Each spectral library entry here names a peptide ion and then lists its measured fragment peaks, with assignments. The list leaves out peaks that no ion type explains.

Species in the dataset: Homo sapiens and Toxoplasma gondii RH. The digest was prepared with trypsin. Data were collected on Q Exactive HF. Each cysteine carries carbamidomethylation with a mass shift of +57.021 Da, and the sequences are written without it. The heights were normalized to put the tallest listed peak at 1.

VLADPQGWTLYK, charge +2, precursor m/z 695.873
m/z: 185.165 | I: 0.09 <a2+>
m/z: 213.160 | I: 0.06 <b2+>
m/z: 283.141 | I: 0.02 <internal PQG>
m/z: 300.156 | I: 0.03 <internal LAD>
m/z: 310.177 | I: 0.03 <y2+>
m/z: 469.218 | I: 0.03 <internal PQGW>
m/z: 488.250 | I: 0.02 <y8-NH3++>
m/z: 496.764 | I: 0.11 <y8++>
m/z: 524.311 | I: 0.09 <y4+>
m/z: 570.266 | I: 0.02 <internal PQGWT>
m/z: 683.351 | I: 0.06 <internal PQGWTL>
m/z: 710.389 | I: 0.06 <y5+>
m/z: 767.412 | I: 0.22 <y6+>
m/z: 878.447 | I: 0.10 <y7-NH3+>
m/z: 895.465 | I: 0.09 <y7+>
m/z: 974.509 | I: 0.08 <y8-H2O+>
m/z: 992.523 | I: 1.00 <y8+>
m/z: 1064.538 | I: 0.22 <b10-NH3+>
m/z: 1107.558 | I: 0.20 <y9+>
m/z: 1178.586 | I: 0.41 <y10+>
Match confidence: 0.99

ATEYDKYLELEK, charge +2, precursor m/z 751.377
m/z: 258.146 | I: 0.11 <y2-H2O+>
m/z: 276.156 | I: 0.10 <y2+>
m/z: 284.125 | I: 0.15 <b3-H2O+>
m/z: 389.240 | I: 0.13 <y3+>
m/z: 518.288 | I: 0.16 <y4+>
m/z: 600.811 | I: 0.24 <y9++>
m/z: 631.372 | I: 0.23 <y5+>
m/z: 656.328 | I: 0.20 <y10-H2O++>
m/z: 665.333 | I: 0.18 <y10++>
m/z: 715.859 | I: 0.34 <y11++>
m/z: 742.370 | I: 0.16 <prec-H2O++>
m/z: 776.412 | I: 0.12 <y6-H2O+>
m/z: 794.433 | I: 0.71 <y6+>
m/z: 853.379 | I: 0.12 <b7-H2O+>
m/z: 871.385 | I: 0.29 <b7+>
m/z: 922.528 | I: 0.42 <y7+>
m/z: 984.464 | I: 0.21 <b8+>
m/z: 1020.525 | I: 0.12 <y8-NH3+>
m/z: 1037.553 | I: 0.98 <y8+>
m/z: 1113.510 | I: 0.40 <b9+>
m/z: 1200.613 | I: 1.00 <y9+>
m/z: 1329.660 | I: 0.40 <y10+>
Match confidence: 0.99